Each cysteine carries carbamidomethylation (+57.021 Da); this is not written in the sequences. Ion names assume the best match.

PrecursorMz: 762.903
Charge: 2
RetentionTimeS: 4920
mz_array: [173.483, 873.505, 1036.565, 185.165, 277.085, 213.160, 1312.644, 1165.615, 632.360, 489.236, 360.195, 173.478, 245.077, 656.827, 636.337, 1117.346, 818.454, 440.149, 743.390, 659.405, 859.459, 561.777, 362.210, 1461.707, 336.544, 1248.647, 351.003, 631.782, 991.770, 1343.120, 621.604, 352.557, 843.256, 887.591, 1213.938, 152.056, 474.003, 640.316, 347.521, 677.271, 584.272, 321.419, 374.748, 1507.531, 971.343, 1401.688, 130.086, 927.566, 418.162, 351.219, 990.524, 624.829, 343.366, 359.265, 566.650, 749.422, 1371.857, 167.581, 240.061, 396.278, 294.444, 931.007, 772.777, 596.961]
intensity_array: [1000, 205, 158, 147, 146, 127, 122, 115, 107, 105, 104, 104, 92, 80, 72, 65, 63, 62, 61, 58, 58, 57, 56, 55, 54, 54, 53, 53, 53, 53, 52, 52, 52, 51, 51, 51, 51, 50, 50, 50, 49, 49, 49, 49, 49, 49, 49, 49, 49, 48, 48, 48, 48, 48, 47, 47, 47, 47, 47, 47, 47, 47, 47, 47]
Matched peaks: 359.27 = y3, 632.36 = y6, 873.51 = y8, 1036.57 = y9, 1165.62 = y10, 1312.64 = y11, 656.83 = y11 2+, 213.16 = b2, 360.20 = b3, 489.24 = b4, 130.09 = y1-NH3, 743.39 = y7-NH3, 1248.65 = y11-CH4SO, 624.83 = y11-CH4SO 2+, 185.17 = a2, 440.15 = M[+15.9949]EY internal
First choice: VIM[+15.9949]EYLQSADVIK
Est. probability: 99%
Mods: oxidation on M3
Calculated monoisotopic mass: 1523.7905 Da
Explained intensity: 31%
Cleavages seen: 6 of 12
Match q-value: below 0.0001
From protein: Carbohydrate kinase PfkB domain-containing protein (CHLRE_13g561850v5, A0A2K3CZ34)
Measured neutral mass: 1523.791 Da
Residues whose order the peaks leave open: V1-I2, L6-Q7, S8-D10, V11-K13

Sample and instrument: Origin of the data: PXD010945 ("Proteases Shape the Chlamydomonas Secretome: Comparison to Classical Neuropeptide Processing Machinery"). The sample originates from Chlamydomonas reinhardtii. Sample conditions: material: soluble secretome of mating gametes; extract: SDS-PAGE gel slice, tryptic digest. Proteolysis: trypsin. Recorded with HCD fragmentation (instrument: Orbitrap Fusion).